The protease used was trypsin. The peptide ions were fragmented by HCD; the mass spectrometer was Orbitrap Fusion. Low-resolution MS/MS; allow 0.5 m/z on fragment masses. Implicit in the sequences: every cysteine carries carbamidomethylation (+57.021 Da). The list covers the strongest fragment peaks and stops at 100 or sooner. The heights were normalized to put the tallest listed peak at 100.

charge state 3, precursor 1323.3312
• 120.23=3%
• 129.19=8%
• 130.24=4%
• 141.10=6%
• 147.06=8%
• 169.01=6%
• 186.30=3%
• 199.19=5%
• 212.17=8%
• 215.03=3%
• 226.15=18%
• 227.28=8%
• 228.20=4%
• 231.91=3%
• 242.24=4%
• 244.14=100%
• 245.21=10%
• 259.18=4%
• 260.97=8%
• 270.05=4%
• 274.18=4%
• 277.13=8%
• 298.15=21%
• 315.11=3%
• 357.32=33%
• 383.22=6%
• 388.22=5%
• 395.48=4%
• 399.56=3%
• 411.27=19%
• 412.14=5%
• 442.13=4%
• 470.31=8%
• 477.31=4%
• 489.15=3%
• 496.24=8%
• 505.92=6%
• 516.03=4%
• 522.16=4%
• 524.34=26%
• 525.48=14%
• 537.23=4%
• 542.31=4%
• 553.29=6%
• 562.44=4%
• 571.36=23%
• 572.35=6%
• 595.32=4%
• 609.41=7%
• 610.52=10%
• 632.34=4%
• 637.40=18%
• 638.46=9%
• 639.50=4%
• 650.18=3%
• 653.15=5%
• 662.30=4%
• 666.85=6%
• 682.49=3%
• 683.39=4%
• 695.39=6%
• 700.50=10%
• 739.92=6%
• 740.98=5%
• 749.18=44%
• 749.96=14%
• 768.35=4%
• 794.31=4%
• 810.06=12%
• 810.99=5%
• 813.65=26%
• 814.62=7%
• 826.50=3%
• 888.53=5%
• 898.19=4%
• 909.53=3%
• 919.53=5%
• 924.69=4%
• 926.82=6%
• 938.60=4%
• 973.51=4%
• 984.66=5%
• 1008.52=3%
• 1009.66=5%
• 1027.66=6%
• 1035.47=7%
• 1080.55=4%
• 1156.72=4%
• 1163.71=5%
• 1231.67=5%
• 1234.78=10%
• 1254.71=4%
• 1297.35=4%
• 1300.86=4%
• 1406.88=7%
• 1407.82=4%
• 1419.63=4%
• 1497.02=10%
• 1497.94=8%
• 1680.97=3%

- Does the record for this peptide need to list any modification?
  Negative.

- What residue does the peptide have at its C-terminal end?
  It is lysine (K).

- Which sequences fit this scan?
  {"LIPAELPTAEGAAATGAGSDAAMEFEPNEETILETLLPK": "confident"}

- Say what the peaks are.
  244.14 -> y(2); 749.18 -> y(13)^2; 357.32 -> y(3); 813.65 -> y(7) or y(14)^2; 524.34 -> b(5); 571.36 -> y(5); 637.40 -> b(6); 226.15 -> y(2)-H2O; 700.50 -> y(6); 1497.02 -> y(13); 1234.78 -> b(13); 638.46 -> b(6) iso1; 470.31 -> y(4); 147.06 -> y(1); 496.24 -> a(5); 1497.94 -> y(13) iso1; 1035.47 -> b(10); 572.35 -> y(5) iso1; 1027.66 -> y(9); 926.82 -> y(8); 199.19 -> a(2); 1163.71 -> b(12); 1009.66 -> y(9)-H2O; 1156.72 -> y(10); 395.48 -> b(4); 683.39 -> y(6)-NH3; 682.49 -> y(6)-H2O; 120.23 -> immonium F

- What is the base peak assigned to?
  For m/z 244.14, the assignment is y(2): the last 2 residues (PK), charge 1+.